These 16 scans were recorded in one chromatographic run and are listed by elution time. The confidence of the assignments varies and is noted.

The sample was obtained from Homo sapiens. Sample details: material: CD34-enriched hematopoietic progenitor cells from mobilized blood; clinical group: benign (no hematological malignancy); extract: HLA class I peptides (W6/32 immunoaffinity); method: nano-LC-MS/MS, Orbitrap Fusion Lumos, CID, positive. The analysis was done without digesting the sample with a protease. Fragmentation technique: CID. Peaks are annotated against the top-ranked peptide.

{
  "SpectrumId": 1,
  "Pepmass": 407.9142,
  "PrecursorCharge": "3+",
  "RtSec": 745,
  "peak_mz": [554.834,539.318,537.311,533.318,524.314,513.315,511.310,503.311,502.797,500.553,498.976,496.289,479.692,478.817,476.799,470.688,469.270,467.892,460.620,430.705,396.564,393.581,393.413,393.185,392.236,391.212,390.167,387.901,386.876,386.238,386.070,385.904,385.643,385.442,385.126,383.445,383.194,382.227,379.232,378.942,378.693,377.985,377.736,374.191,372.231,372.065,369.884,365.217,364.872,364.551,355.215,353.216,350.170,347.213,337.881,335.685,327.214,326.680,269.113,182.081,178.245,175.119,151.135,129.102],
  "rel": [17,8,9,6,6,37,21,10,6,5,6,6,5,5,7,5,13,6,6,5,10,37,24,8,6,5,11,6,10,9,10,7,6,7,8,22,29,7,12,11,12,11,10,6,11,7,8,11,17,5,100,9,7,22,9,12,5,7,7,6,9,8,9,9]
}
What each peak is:
175.119,y1
539.318,y4
355.215,y6^2
469.270,y8^2
365.217,y9^3
513.315,b4
524.314,b9^2
496.289,b4-NH3
327.214,internal-AVR
Likeliest peptide: KRLDAVRHAR [good]
Calculated monoisotopic mass: 1220.7214 Da
Error: -0.5 ppm
Share of listed intensity explained: 26%
Cleavages seen: 5 of 9

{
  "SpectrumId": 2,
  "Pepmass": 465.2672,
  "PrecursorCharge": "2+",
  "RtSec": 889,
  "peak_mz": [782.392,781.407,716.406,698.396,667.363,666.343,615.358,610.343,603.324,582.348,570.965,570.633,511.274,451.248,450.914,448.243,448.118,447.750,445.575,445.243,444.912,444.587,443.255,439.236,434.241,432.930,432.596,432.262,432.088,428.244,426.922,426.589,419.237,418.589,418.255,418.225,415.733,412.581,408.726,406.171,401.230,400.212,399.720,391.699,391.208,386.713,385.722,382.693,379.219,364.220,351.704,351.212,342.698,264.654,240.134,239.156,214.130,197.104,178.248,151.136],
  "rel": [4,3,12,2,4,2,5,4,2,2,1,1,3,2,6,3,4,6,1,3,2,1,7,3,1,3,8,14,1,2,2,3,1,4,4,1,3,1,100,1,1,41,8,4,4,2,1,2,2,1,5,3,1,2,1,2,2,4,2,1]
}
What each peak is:
615.358,y6
716.406,y7
214.130,b2
264.654,b5^2
342.698,b7^2
399.720,b8^2
698.396,y7-H2O
428.244,y8-NH3^2
197.104,b2-NH3
511.274,b5-NH3
610.343,b6-NH3
667.363,b7-NH3
781.407,b8-NH3
391.208,b8-NH3^2
Likeliest peptide: GRTGRVGNL [firm]
Calculated monoisotopic mass: 928.5203 Da
Error: -0.4 ppm
Share of listed intensity explained: 18%
Cleavages seen: 5 of 8

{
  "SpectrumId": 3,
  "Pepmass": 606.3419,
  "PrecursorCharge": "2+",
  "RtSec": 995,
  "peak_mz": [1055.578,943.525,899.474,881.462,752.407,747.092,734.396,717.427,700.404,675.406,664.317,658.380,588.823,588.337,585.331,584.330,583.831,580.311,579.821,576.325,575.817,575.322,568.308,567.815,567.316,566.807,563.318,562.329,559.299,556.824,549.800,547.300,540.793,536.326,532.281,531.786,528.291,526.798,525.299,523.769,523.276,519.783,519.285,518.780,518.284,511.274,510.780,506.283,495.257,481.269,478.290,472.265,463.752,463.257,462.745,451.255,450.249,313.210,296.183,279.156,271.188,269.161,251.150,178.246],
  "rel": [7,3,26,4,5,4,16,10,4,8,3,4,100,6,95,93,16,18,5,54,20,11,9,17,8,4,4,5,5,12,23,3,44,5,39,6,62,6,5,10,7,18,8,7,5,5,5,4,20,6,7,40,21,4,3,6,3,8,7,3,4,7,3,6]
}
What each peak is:
269.161,y2
495.257,y4
752.407,y6
899.474,y7
1055.578,y8
528.291,y8^2
313.210,b2
717.427,b5
943.525,b7
472.265,b7^2
540.793,b8^2
251.150,y2-H2O
734.396,y6-H2O
881.462,y7-H2O
519.285,y8-H2O^2
519.783,y8-NH3^2
296.183,b2-NH3
700.404,b5-NH3
463.257,b7-H2O^2
463.752,b7-NH3^2
531.786,b8-H2O^2
532.281,b8-NH3^2
Likeliest peptide: RRFTRPEHL [firm]
Calculated monoisotopic mass: 1210.6683 Da
Error: +0.8 ppm
Share of listed intensity explained: 37%
Cleavages seen: 6 of 8

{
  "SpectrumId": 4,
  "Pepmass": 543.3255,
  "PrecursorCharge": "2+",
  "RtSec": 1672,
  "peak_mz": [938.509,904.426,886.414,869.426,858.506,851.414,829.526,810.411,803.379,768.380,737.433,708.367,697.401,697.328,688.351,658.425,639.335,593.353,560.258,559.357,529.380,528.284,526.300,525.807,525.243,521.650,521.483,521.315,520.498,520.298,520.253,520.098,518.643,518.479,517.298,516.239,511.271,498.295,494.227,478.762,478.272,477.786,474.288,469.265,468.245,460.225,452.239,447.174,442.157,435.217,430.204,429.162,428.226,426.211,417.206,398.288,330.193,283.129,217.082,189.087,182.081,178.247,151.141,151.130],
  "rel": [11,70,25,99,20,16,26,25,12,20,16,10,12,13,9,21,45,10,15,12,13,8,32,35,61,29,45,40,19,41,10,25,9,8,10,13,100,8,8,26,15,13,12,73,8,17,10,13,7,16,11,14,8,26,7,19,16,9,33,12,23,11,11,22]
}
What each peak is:
559.357,y5
658.425,y6
858.506,y8
428.226,b4
697.401,b7
Likeliest peptide: ARAEVGILTR [good]
Calculated monoisotopic mass: 1084.6353 Da
Error: +1.1 ppm
Share of listed intensity explained: 5%
Cleavages seen: 4 of 9
Likely co-fragmented peptide: SETELKDTY (2+), giving y1 182.081, b2 217.082, y2 283.129, b4 447.174, b5 560.258, y5 639.335, b6 688.351, y6 768.380, b7 803.379, y7 869.426, b8 904.426

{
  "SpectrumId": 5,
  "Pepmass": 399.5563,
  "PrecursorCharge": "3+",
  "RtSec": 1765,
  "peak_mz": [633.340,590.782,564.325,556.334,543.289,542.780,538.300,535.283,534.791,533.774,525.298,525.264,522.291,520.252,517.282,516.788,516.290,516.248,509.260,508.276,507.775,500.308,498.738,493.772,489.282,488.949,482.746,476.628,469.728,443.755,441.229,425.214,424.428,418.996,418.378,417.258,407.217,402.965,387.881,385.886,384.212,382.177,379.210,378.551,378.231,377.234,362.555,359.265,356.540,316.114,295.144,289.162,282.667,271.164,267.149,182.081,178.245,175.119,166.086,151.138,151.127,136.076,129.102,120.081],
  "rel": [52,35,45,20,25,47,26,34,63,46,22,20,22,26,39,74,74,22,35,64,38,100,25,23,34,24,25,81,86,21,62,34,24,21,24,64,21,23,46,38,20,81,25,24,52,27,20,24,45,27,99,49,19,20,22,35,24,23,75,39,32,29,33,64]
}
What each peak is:
175.119,y1
289.162,y2
417.258,y3
564.325,y4
282.667,y4^2
356.540,y8^3
520.252,b4
633.340,b5
120.081,F immonium
Likeliest peptide: ERFSLFKNR [good]
Calculated monoisotopic mass: 1195.6462 Da
Error: +0.7 ppm
Share of listed intensity explained: 15%
Cleavages seen: 6 of 8

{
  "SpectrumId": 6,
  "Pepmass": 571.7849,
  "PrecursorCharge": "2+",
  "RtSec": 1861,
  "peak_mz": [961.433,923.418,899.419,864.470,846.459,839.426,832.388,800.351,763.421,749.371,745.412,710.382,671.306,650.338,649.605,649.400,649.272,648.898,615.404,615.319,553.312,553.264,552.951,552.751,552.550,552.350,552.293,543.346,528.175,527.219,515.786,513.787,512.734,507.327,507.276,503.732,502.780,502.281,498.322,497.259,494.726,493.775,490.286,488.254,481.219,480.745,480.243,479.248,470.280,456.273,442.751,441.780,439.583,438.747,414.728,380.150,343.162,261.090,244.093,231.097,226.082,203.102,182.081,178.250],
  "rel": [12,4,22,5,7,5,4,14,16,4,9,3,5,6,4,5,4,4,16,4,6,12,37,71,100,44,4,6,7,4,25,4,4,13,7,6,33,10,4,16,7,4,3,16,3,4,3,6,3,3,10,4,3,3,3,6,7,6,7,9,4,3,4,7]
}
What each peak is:
380.150,y3
650.338,b5
763.421,b6
864.470,b7
497.259,b8^2
261.090,y2-H2O
745.412,b6-H2O
846.459,b7-H2O
488.254,b8-H2O^2
Likeliest peptide: ERHNLITEM [good]
Calculated monoisotopic mass: 1141.5550 Da
Error: +0.2 ppm
Share of listed intensity explained: 13%
Cleavages seen: 4 of 8
Likely co-fragmented peptide: NEVEKTMEY (2+), giving y1 182.081, b2 244.093, b3 343.162, y5 671.306, y6 800.351, b7 832.388, y7 899.419, b8 961.433

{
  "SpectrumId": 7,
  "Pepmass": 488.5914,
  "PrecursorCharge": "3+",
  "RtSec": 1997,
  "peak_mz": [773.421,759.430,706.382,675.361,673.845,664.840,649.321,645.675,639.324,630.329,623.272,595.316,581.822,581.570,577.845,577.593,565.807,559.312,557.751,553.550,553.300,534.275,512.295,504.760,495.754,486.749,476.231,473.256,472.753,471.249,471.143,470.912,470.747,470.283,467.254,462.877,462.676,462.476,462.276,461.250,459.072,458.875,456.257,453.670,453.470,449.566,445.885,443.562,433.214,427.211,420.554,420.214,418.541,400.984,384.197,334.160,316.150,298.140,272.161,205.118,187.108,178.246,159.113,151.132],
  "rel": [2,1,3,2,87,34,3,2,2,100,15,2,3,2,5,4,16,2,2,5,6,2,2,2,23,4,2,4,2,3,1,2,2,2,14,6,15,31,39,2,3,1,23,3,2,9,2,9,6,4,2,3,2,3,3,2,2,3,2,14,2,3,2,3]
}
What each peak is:
205.118,y2
334.160,y3
504.760,y8^2
456.257,b4
565.807,b9^2
630.329,b10^2
673.845,b11^2
187.108,y2-H2O
316.150,y3-H2O
495.754,y8-H2O^2
664.840,b11-H2O^2
512.295,internal-VRQQ
Likeliest peptide: ALRDVRQQYESV [good]
Calculated monoisotopic mass: 1462.7528 Da
Error: -0.3 ppm
Share of listed intensity explained: 54%
Cleavages seen: 4 of 11

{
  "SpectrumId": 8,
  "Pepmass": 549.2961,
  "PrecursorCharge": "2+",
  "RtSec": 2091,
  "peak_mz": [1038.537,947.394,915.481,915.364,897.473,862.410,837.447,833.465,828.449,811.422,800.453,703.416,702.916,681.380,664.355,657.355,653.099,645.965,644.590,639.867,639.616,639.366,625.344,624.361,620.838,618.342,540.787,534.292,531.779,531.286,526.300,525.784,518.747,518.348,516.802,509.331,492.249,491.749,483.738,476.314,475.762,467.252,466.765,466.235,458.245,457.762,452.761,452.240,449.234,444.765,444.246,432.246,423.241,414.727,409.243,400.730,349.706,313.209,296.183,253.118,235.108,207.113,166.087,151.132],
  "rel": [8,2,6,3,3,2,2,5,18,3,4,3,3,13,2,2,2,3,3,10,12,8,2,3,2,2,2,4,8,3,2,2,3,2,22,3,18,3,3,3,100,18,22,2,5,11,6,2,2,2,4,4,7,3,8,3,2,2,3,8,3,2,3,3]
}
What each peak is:
166.087,y1
253.118,y2
313.209,b2
349.706,b6^2
423.241,b7^2
235.108,y2-H2O
296.183,b2-NH3
624.361,b5-NH3
681.380,b6-NH3
828.449,b7-NH3
414.727,b7-NH3^2
915.481,b8-NH3
458.245,b8-NH3^2
540.787,precursor-NH3^2
Likeliest peptide: RRIQSGFSF [firm]
Calculated monoisotopic mass: 1096.5778 Da
Error: -0.1 ppm
Share of listed intensity explained: 18%
Cleavages seen: 4 of 8

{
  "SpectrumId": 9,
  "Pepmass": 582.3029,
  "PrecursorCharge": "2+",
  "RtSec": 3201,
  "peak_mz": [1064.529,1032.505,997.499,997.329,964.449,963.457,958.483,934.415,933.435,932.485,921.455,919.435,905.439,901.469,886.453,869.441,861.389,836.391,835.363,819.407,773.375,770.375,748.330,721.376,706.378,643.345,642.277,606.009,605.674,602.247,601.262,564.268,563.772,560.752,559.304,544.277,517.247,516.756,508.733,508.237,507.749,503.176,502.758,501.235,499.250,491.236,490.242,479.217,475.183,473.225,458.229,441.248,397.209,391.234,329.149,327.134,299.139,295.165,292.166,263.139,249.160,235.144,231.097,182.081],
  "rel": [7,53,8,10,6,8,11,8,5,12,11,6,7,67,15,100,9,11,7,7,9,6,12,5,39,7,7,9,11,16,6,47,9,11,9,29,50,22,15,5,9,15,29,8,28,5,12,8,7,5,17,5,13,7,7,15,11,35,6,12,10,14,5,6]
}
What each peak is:
295.165,y2
458.229,y3
773.375,y6
901.469,y7
1064.529,y8
263.139,b2
391.234,b3
706.378,b6
869.441,b7
1032.505,b8
516.756,b8^2
507.749,b8-H2O^2
508.237,b8-NH3^2
235.144,a2
292.166,internal-YK
299.139,internal-YY-CO
327.134,internal-YY
479.217,internal-DSIY
Likeliest peptide: VYKDSIYYI [firm]
Calculated monoisotopic mass: 1162.5910 Da
Error: +0.2 ppm
Share of listed intensity explained: 44%
Cleavages seen: 6 of 8
Likely co-fragmented peptide: QEDFVFSKY (2+), giving y1 182.081, y3 397.209, y4 544.277, y5 643.345, y7 905.439

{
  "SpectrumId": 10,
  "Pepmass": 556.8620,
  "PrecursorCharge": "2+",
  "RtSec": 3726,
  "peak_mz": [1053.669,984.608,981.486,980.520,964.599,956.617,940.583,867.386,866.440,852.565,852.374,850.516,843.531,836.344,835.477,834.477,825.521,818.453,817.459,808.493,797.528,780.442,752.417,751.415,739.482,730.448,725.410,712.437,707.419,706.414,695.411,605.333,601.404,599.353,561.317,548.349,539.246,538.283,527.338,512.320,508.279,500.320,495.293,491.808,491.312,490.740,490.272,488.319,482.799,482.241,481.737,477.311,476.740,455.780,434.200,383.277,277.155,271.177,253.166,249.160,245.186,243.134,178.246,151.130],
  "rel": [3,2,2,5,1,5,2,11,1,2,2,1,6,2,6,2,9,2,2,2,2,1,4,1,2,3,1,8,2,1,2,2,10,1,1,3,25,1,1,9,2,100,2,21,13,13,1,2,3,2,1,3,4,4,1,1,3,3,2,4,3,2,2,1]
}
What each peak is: no ion series assigned
Likeliest peptide: unassigned

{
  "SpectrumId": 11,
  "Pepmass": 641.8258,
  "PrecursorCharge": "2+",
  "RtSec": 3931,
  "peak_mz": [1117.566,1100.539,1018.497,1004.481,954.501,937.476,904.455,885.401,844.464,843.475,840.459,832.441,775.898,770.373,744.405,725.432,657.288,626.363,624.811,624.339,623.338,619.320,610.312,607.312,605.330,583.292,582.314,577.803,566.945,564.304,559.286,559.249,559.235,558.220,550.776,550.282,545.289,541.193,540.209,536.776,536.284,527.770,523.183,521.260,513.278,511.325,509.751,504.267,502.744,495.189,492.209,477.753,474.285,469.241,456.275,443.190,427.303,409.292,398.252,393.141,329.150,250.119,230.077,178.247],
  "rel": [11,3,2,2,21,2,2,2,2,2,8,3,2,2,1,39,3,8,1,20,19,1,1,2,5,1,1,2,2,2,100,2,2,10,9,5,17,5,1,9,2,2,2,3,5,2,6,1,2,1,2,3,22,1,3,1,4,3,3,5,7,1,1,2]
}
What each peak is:
329.150,y2
443.190,y3
558.220,y4
657.288,y5
770.373,y6
885.401,y7
398.252,b3
513.278,b4
626.363,b5
725.432,b6
840.459,b7
954.501,b8
477.753,b8^2
1117.566,b9
559.286,b9^2
540.209,y4-H2O
541.193,y4-NH3
937.476,b8-NH3
469.241,b8-NH3^2
1100.539,b9-NH3
550.282,b9-H2O^2
550.776,b9-NH3^2
230.077,internal-DN
393.141,internal-DNY
492.209,internal-VDNY
Likeliest peptide: RQIDLVDNYF [firm]
Calculated monoisotopic mass: 1281.6354 Da
Error: +1.3 ppm
Share of listed intensity explained: 62%
Cleavages seen: 7 of 9

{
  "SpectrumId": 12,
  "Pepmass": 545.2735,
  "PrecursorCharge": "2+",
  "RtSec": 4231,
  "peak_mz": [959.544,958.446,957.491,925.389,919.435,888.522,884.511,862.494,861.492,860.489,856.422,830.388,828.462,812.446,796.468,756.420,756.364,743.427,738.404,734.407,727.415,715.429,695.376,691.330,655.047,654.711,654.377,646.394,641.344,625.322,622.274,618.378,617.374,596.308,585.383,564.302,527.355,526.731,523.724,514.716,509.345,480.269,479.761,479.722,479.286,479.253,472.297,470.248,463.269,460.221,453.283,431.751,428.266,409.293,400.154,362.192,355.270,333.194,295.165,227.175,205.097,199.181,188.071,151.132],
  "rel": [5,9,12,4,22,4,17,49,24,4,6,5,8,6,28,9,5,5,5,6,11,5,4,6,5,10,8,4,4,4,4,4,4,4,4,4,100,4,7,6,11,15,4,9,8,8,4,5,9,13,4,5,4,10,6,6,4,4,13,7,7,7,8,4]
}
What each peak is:
641.344,y5
919.435,y7
460.221,y7^2
830.388,b7
958.446,b8
479.722,b8^2
Likeliest peptide: GLYDMHIQL [good]
Calculated monoisotopic mass: 1088.5325 Da
Error: -0.0 ppm
Share of listed intensity explained: 10%
Cleavages seen: 4 of 8

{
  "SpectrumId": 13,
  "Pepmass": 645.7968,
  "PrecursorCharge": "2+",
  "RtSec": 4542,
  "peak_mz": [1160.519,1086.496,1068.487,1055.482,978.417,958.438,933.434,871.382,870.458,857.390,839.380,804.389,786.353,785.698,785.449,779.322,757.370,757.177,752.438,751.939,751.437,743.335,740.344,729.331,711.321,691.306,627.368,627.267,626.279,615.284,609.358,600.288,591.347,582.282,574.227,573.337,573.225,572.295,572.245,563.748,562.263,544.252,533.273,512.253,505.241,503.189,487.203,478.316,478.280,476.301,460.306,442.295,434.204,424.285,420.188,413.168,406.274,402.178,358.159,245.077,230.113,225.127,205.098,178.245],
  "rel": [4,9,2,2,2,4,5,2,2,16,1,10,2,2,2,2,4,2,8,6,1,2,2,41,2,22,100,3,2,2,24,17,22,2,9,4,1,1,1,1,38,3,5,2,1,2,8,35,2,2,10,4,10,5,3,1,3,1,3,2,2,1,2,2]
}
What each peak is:
205.098,y1
434.204,y3
505.241,y4
562.263,y5
691.306,y6
804.389,y7
933.434,y8
245.077,b2
358.159,b3
487.203,b4
600.288,b5
729.331,b6
786.353,b7
857.390,b8
958.438,b9
1086.496,b10
544.252,y5-H2O
582.282,b5-H2O
711.321,b6-H2O
839.380,b8-H2O
1068.487,b10-H2O
572.295,a5
230.113,internal-TQ
Likeliest peptide: DEIELEGATQW [firm]
Calculated monoisotopic mass: 1289.5776 Da
Error: +1.2 ppm
Share of listed intensity explained: 41%
Cleavages seen: 9 of 10

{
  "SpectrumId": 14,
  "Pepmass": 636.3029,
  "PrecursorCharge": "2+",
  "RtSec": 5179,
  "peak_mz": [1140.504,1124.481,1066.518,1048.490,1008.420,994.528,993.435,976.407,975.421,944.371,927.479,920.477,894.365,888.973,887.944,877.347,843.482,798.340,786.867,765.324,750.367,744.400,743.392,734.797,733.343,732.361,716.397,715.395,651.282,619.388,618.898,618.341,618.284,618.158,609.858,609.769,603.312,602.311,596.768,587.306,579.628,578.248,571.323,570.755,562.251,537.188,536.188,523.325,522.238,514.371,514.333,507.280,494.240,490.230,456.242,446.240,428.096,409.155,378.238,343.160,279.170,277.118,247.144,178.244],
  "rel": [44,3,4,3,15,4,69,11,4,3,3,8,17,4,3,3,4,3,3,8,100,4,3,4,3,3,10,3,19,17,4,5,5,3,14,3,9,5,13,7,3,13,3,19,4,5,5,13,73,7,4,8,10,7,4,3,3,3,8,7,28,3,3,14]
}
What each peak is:
279.170,y2
378.238,y3
507.280,y4
750.367,y6
920.477,y8
409.155,b4
522.238,b5
651.282,b6
765.324,b7
894.365,b8
993.435,b9
1140.504,b10
603.312,y5-H2O
732.361,y6-H2O
733.343,y6-NH3
1066.518,y9-NH3
877.347,b8-NH3
975.421,b9-H2O
976.407,b9-NH3
494.240,a5
247.144,internal-VF
343.160,internal-NEV
490.230,internal-NEVF
Likeliest peptide: GMYGIENEVFL [firm]
Calculated monoisotopic mass: 1270.5904 Da
Error: +0.7 ppm
Share of listed intensity explained: 64%
Cleavages seen: 8 of 10

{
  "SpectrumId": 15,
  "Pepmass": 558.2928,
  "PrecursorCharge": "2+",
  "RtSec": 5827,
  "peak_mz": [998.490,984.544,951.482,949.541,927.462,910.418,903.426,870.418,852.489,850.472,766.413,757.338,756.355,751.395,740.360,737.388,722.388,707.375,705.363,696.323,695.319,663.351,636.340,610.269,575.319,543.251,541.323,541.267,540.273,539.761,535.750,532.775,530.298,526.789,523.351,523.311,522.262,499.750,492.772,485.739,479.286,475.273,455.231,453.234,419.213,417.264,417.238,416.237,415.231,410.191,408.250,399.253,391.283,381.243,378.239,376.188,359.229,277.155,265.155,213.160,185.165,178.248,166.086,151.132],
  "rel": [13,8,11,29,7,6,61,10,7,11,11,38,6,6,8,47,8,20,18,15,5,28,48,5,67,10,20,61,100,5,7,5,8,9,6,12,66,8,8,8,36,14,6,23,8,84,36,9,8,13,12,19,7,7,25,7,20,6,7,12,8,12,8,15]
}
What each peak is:
166.086,y1
541.267,y4
740.360,y7
277.155,b2
575.319,b6
722.388,b7
376.188,y3-H2O
Likeliest peptide: IYVAGAFDLF [good]
Calculated monoisotopic mass: 1114.5699 Da
Error: +1.0 ppm
Share of listed intensity explained: 13%
Cleavages seen: 5 of 9
Likely co-fragmented peptide: VYPLYTIVF (2+), giving y2 265.155, y3 378.239, y4 479.286, b5 636.340, b6 737.388, b7 850.472, y7 852.489, b8 949.541

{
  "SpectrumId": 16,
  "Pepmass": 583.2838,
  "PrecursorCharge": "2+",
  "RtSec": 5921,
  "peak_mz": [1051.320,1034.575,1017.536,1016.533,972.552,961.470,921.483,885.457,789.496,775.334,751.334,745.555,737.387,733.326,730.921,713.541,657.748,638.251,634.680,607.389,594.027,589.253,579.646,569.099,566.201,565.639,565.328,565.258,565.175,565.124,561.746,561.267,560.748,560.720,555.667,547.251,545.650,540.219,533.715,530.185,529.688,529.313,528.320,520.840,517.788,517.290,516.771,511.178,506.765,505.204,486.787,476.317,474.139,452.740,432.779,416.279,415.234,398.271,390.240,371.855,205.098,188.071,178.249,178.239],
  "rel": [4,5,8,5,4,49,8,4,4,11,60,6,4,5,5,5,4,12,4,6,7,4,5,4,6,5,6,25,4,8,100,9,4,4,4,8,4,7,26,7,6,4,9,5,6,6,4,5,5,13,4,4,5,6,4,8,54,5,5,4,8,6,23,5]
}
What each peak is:
205.098,y1
415.234,y3
528.320,y4
638.251,b5
751.334,b6
961.470,b8
733.326,b6-H2O
Likeliest peptide: MYIDDLPIW [good]
Calculated monoisotopic mass: 1164.5525 Da
Error: +0.4 ppm
Share of listed intensity explained: 30%
Cleavages seen: 3 of 8